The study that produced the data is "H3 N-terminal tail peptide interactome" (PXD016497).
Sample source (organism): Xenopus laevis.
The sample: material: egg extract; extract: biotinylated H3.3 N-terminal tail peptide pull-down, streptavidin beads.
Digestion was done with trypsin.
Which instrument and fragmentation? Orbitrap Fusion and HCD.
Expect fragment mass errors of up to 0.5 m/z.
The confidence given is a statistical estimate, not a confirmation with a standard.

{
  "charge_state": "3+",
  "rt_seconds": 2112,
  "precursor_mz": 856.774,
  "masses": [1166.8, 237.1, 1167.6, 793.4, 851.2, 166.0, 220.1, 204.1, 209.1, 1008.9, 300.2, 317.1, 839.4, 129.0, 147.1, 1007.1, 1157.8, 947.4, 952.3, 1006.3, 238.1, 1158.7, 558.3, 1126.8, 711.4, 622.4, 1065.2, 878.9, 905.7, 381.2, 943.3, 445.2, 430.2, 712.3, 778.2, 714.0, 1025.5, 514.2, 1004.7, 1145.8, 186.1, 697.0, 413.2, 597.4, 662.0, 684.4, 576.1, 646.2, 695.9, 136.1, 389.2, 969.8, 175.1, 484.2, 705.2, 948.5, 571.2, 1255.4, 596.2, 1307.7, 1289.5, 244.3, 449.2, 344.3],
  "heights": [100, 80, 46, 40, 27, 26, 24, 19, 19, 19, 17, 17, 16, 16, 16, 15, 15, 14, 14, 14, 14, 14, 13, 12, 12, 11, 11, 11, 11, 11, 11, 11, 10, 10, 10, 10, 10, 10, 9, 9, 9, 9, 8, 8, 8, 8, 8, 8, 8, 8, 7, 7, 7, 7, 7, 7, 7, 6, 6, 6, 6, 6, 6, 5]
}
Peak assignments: 129.0 y1-18, 147.1 y1, 186.1 y2-18, 204.1 y2, 209.1 a2, 237.1 b2, 300.2 y3-17, 317.1 y3, 413.2 y4-17, 430.2 y4, 449.2 b4, 558.3 y5, 622.4 b11-18^2 or y17^3, 695.9 b12^2, 778.2 y21^3, 947.4 b8, 948.5 b8+i, 1126.8 b20^2, 1166.8 y21^2, 1307.7 y12
Leading candidate: VHPDRVQDGEKETATAEFQILGK
Confidence in the match: firm, 99%
Could also be: n/a
Modifications: none
Monoisotopic mass: 2567.2980 Da
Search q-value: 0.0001
Order not fixed by the main ion series: V1-H2, P3-D4, R5-D8, G9-K11, T13-F18